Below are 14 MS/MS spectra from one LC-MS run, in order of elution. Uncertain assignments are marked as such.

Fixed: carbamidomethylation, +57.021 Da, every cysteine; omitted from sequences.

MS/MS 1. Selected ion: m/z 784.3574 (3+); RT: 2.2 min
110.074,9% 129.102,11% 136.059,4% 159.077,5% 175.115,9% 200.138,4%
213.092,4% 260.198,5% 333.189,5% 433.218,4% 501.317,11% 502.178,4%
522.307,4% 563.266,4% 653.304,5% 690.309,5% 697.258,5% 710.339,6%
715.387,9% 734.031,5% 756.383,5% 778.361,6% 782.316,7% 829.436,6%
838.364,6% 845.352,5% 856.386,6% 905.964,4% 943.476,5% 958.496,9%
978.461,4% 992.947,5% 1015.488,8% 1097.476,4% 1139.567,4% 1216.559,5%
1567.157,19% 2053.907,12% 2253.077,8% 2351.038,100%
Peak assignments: 501.317 y4 | 829.436 y8 | 958.496 y9 +E | 1216.559 y11 +EE | 200.138 b2 +KA | 2053.907 y19-H3PO4 | 778.361 parent-H2O^3 | 2351.038 parent
Suggested sequence: KAPLRDGDS[Phospho]DEEEGGVDNVLR
Confidence in the match: very likely, 85%
Competing matches: another sequence or form, long shot, 15%
Mods: phosphorylation on S9 | Mass error: +2.8 ppm

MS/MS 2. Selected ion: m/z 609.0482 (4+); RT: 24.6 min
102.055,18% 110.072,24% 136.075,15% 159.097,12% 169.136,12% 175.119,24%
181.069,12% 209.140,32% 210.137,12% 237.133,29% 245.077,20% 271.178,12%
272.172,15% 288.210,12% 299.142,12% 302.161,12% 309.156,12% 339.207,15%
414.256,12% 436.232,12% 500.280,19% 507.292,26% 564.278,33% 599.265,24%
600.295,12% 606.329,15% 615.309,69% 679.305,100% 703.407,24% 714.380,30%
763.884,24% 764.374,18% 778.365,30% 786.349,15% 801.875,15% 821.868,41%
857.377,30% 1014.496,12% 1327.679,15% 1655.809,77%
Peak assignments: 564.278 y5 | 679.305 y6 +D | 778.365 y7 +V | 615.309 b6 | 1655.809 b15 | 136.075 Imm-Y
Suggested sequence: NIVSNSY[Phospho]LVSAINTVVDVACSK
Confidence in the match: long shot, 30%
Competing matches: NIVSNSYLVS[Phospho]AINTVVDVACSK, long shot, 20%; NIVSNSYLVSAINT[Phospho]VVDVACSK, long shot, 5%; another sequence or form, toss-up, 45%
Localization is not certain.

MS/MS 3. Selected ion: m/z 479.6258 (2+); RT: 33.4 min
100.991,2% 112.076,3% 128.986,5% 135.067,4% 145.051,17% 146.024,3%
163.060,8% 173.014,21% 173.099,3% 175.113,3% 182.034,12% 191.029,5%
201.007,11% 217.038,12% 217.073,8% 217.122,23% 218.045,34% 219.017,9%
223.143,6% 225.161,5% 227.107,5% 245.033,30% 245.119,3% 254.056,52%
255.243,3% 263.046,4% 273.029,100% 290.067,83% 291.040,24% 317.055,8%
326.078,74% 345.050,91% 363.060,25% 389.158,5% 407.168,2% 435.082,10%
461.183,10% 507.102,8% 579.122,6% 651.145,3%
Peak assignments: none made
Suggested sequence: no confident match

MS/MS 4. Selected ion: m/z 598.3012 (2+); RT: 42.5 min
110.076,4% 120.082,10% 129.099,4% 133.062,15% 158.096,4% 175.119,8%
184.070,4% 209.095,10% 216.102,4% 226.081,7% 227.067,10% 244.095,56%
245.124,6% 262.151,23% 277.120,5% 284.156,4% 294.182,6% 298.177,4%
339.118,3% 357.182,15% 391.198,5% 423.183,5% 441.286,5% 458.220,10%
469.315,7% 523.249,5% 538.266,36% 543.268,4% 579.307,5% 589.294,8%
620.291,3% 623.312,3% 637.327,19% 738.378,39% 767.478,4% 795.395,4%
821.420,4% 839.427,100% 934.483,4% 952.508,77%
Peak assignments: none made
Suggested sequence: none found

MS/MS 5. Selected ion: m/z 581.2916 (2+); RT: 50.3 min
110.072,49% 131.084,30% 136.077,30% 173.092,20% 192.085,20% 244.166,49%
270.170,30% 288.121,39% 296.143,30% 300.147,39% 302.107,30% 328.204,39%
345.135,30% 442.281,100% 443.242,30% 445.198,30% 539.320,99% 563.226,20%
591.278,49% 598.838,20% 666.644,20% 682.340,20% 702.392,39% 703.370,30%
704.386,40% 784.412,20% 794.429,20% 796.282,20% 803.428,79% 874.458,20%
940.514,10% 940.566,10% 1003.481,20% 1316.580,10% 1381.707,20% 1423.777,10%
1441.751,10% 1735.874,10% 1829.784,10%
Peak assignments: none made
Suggested sequence: unknown

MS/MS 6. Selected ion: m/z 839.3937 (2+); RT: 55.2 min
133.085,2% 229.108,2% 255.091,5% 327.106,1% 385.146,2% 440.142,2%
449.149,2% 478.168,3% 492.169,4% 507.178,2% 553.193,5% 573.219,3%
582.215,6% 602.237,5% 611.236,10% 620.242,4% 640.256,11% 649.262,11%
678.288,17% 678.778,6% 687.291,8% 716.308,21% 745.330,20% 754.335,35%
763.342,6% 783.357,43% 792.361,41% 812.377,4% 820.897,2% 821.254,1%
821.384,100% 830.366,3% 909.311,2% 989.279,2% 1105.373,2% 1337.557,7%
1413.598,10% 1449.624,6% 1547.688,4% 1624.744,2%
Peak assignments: none made
Suggested sequence: none found

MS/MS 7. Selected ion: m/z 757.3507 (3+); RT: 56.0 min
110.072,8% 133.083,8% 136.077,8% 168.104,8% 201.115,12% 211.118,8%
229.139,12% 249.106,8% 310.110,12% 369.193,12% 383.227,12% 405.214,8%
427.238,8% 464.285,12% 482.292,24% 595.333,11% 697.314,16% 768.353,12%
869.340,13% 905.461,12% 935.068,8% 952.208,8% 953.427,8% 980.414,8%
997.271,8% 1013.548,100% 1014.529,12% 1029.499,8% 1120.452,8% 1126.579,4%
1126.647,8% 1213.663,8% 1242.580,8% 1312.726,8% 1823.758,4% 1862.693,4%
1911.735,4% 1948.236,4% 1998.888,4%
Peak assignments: none made
Suggested sequence: no peptide assigned

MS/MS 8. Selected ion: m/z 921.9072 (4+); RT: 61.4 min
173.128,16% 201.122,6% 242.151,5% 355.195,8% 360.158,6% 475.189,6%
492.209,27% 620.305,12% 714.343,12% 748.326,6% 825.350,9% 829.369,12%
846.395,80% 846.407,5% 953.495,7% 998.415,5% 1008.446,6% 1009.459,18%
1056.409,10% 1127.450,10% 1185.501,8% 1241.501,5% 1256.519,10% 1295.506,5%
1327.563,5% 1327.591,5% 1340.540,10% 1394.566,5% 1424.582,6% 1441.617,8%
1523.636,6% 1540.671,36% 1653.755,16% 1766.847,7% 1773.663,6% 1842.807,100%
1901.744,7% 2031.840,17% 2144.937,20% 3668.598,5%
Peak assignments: 492.209 y4 | 620.305 y5 +K | 846.395 y7 +PE | 1009.459 y8 +Y | 1327.563 y11 +GCT | 201.122 b2 +SI | 475.189 y4-NH3 | 829.369 y7-NH3 | 173.128 a2 | 1842.807 parent^2 | 355.195 internal PEK | 714.343 internal PEKPDF
Suggested sequence: SIDECVRAACYAANVIIQRS[Phospho]GCTYPEKPDFN
Confidence in the match: long shot, 25%
Competing matches: SIDECVRAACY[Phospho]AANVIIQRSGCTYPEKPDFN, long shot, 20%; S[Phospho]IDECVRAACYAANVIIQRSGCTYPEKPDFN, long shot, 10%; another sequence or form, toss-up, 45%
Localization is not certain.

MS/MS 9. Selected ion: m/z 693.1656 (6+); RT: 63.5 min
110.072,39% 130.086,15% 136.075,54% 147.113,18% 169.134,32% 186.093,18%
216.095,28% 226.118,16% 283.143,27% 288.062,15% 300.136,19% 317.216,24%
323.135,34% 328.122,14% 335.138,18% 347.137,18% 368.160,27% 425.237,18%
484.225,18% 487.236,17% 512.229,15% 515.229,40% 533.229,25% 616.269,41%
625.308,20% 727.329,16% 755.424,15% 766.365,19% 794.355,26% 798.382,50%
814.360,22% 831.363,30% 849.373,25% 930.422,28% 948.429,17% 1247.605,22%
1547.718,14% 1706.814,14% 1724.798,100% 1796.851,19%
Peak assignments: none made
Suggested sequence: not identified

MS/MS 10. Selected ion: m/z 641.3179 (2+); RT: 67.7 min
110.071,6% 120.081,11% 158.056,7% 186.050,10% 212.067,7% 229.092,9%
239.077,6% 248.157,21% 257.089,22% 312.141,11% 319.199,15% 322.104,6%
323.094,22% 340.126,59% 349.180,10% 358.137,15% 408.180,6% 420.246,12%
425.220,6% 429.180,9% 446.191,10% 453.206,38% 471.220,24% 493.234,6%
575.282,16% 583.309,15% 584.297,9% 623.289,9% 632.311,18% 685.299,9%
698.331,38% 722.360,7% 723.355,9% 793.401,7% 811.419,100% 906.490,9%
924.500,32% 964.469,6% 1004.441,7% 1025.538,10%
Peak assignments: none made
Suggested sequence: none found

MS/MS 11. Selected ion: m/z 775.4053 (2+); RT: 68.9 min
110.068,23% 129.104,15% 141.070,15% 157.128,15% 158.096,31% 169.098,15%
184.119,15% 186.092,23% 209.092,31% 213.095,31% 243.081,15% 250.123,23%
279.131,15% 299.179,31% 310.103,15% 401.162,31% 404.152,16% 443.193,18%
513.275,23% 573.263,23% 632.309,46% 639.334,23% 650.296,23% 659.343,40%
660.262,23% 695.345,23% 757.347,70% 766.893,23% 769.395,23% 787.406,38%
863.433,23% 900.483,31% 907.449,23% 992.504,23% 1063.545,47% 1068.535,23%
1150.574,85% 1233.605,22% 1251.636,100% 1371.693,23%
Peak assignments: 659.343 y5 | 787.406 y6 +Q | 900.483 y7 +L | 1063.545 y8 +Y | 1150.574 y9 +S | 1251.636 y10 +T | 513.275 y4-NH3 | 769.395 y6-H2O | 1233.605 y10-H2O
Suggested sequence: NAITSYLQEQNIR
Confidence in the match: near certain, 98%
Mods: none | Mass error: +4.1 ppm

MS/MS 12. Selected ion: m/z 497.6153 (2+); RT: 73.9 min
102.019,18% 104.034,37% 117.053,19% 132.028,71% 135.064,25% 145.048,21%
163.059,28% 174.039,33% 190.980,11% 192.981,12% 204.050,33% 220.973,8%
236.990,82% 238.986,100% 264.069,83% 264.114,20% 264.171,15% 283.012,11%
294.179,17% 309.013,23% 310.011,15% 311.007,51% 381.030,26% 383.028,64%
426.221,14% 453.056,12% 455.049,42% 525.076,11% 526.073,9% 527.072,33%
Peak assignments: none made
Suggested sequence: no reliable match

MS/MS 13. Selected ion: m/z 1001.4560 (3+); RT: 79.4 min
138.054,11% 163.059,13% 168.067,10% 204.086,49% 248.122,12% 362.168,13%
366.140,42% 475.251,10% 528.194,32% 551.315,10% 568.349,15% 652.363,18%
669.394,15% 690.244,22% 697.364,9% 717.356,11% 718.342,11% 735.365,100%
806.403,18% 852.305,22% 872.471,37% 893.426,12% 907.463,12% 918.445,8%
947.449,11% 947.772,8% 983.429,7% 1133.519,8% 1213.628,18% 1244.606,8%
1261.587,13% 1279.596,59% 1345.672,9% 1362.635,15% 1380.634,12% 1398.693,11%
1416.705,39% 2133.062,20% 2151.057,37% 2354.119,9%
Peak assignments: none made
Suggested sequence: unidentified

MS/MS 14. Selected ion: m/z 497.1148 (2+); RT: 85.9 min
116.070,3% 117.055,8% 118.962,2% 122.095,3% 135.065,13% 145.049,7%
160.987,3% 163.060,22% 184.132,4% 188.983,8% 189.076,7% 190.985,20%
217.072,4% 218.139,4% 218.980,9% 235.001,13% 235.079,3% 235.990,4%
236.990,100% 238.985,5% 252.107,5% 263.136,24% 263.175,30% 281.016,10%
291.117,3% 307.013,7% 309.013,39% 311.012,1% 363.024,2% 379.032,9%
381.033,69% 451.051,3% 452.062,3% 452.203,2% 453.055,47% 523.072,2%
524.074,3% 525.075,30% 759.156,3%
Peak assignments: none made
Suggested sequence: no peptide assigned

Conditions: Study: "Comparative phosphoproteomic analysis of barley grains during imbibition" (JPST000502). Embryos from imbibed half-grains were extracted in 8 M urea, digested with Lys-C and trypsin, and SDB-XC desalted. Phosphopeptides were enriched by HAMMOC titania tips and analysed by LC-MS/MS on a TripleTOF 5600. Sample conditions: organism: Hordeum vulgare; strain: Golden Promise; material: embryo; extract: phosphopeptide enrichment (HAMMOC, titania). The digesting enzyme was trypsin. Spectrometer: TripleTOF 5600.